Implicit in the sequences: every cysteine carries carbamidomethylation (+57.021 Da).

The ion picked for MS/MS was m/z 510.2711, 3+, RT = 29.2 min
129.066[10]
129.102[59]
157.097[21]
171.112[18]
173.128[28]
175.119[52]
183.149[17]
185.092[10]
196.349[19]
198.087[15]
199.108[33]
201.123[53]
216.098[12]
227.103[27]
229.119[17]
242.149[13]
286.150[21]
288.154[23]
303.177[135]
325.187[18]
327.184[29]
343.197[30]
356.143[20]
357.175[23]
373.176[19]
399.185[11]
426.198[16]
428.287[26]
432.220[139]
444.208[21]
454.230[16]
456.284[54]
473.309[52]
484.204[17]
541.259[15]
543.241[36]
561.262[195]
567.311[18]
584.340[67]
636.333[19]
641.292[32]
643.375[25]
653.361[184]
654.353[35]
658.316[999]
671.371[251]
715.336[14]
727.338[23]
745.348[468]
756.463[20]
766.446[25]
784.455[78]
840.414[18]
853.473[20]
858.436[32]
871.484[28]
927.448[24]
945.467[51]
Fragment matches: 175.119 y1 +R, 303.177 y2 +Q, 432.220 y3 +E, 561.262 y4 +E, 658.316 y5 +P, 745.348 y6 +S, 373.176 y6++, 858.436 y7 +L, 945.467 y8 +S, 343.197 b3 +KVD, 456.284 b4 +I, 584.340 b5 +Q, 671.371 b6 +S, 784.455 b7 +L, 871.484 b8 +S, 286.150 y2-NH3, 641.292 y5-NH3, 727.338 y6-H2O, 840.414 y7-H2O, 927.448 y8-H2O, 325.187 b3-H2O, 567.311 b5-NH3, 653.361 b6-H2O, 654.353 b6-NH3, 327.184 b6-H2O++, 766.446 b7-H2O, 853.473 b8-H2O, 428.287 a4, 643.375 a6, 756.463 a7, 157.097 int SP-CO, 173.128 int SL-CO, 185.092 int SP, 198.087 int QS-H2O, 199.108 int PE-CO, 201.123 int SL, 216.098 int QS, 227.103 int PE, 229.119 int DI, 242.149 int IQ, 288.154 int SLS, 356.143 int PEE, 357.175 int DIQ, 444.208 int DIQS, 484.204 int PEEQ
Best match: KVDIQSLSPEEQR
Probability correct: 0.99
Chemical formula: C64H109N19O24 | Mass error: +1.4 ppm | Matched intensity: 92% | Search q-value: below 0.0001 | Organism: Sordaria macrospora

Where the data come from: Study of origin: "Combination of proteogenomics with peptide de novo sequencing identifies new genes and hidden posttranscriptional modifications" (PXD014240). The sample originates from Sordaria macrospora. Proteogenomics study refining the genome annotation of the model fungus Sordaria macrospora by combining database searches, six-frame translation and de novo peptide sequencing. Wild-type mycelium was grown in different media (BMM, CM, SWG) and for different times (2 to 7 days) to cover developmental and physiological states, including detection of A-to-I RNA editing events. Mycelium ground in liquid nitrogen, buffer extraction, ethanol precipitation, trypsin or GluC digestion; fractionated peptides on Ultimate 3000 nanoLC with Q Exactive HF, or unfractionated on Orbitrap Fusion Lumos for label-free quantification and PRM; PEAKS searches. Sample conditions: strain: R19027 (wild type); genotype: wild type; genome: PRJNA391581; material: mycelium; time: 7 days; medium: BMM liquid medium; method: trypsin digestion, pH 8. The protease here was trypsin.